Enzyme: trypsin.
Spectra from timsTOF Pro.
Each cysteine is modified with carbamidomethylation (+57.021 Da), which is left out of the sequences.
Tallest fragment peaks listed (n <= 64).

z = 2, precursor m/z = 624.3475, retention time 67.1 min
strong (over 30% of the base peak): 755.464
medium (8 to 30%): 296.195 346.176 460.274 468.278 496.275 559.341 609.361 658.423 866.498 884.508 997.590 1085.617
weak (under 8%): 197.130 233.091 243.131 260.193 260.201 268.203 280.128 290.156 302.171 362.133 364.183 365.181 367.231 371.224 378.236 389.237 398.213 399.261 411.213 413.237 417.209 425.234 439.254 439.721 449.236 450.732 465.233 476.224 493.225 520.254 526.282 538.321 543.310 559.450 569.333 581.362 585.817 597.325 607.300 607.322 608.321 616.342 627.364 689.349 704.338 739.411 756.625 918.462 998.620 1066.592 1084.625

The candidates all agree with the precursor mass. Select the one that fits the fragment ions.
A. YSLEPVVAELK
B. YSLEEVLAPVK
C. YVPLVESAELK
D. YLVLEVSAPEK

YSLEPVVAELK, option A. How many b and y ions does each candidate match? 13 for A, 7 for B, 4 for C and 1 for D.

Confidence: almost certain, 99%
Assignments:
ion	m/z
b2-H2O	233.091
y2	260.193
internal PVV	296.195
b3-H2O	346.176
b3	364.183
internal PVVA	367.231
y3-H2O	371.224
y7^2	378.236
y3	389.237
internal VAEL	413.237
internal LEPV	439.254
y4	460.274
a4	465.233
b4	493.225
internal PVVAE	496.275
y5	559.341
internal PVVAEL	609.361
y6	658.423
b6	689.349
y7	755.464
y8-H2O	866.498
y8	884.508
y9	997.590
y10	1084.625